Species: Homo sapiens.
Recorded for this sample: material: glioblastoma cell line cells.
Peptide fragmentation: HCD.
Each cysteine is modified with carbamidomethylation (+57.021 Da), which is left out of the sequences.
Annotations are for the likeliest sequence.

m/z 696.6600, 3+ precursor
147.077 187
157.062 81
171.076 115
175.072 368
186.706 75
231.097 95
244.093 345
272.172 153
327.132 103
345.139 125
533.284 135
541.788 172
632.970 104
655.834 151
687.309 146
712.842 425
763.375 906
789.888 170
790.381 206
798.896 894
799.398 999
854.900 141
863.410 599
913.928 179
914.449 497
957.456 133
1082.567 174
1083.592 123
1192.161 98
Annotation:
272.172 y2 +PR
1082.567 y10
541.788 y10(2+)
655.834 y12(2+) +NN
712.842 y13(2+) +N
763.375 y14(2+) +T
798.896 y15(2+) +A
863.410 y16(2+) +E
913.928 y17(2+) +T
957.456 y18(2+) +S
175.072 b2 +SS
789.888 y15-H2O(2+)
790.381 y15-NH3(2+)
854.900 y16-NH3(2+)
157.062 b2-H2O
244.093 b3-H2O
345.139 b4-H2O
147.077 a2
231.097 int. TE
799.398 y15(2+) iso1
Best match: SSSTEATNNNPANGTQNKPR
Certainty: 0.90
Modified residues: none
Chemical formula: C81H134N30O35
Matched intensity: 82%
Backbone bonds with an ion: 9 of 19
Protein: Pygopus homolog 1 (PYGO1, Q9Y3Y4)
Protein positions: 289-308
Order not shown by the fragments: P11-K18, P19-R20